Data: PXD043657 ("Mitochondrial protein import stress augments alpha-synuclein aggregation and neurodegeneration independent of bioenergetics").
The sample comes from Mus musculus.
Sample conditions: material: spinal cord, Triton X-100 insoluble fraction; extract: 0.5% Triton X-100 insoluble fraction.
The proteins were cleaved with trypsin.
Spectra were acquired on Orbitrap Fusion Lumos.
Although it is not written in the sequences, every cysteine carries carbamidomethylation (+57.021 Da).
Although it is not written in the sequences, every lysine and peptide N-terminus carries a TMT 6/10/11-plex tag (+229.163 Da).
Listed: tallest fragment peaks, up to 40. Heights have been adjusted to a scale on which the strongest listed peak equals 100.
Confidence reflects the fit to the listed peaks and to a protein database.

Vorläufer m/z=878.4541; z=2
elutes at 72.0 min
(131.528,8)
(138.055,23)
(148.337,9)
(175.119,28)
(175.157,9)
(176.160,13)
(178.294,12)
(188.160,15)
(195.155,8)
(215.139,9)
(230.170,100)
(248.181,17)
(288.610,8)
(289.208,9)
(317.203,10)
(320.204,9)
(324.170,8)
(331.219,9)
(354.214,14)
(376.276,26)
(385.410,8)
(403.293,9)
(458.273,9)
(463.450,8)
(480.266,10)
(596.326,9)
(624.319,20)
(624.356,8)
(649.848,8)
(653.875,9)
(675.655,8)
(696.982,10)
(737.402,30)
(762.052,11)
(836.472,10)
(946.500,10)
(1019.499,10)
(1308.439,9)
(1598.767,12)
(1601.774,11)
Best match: SYGSLVQSSCSPVR, probability 99%
Modifications: only the fixed ones | Formula: C71[13C]4H123N20[15N]O25S | Error: +6.4 ppm | Intensity explained: 46% | Bonds covered: 7 of 13 | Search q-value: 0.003 | Source protein: LysM and putative peptidoglycan-binding domain-containing protein 1 (Lysmd1, Q9D0E3) | Species: Mus musculus | Measured neutral mass: 1754.894 Da | Residues whose order the peaks leave open: G3-S4, Q7-C10, S11-V13
Peak assignments:
(131.528,8) "?"
(138.055,23) "?"
(148.337,9) "?"
(175.119,28) "y(1)"
(175.157,9) "?"
(176.160,13) "?"
(178.294,12) "?"
(188.160,15) "?"
(195.155,8) "?"
(215.139,9) "?"
(230.170,100) "tag ion"
(248.181,17) "?"
(288.610,8) "?"
(289.208,9) "a(1)"
(317.203,10) "b(1)"
(320.204,9) "?"
(324.170,8) "?"
(331.219,9) "?"
(354.214,14) "y(3)-NH3"
(376.276,26) "?"
(385.410,8) "?"
(403.293,9) "?"
(458.273,9) "y(4)"
(463.450,8) "?"
(480.266,10) "b(2)"
(596.326,9) "a(4)"
(624.319,20) "b(4)"
(624.356,8) "?"
(649.848,8) "?"
(653.875,9) "?"
(675.655,8) "?"
(696.982,10) "?"
(737.402,30) "b(5)"
(762.052,11) "?"
(836.472,10) "b(6)"
(946.500,10) "?"
(1019.499,10) "y(9)"
(1308.439,9) "?"
(1598.767,12) "?"
(1601.774,11) "?"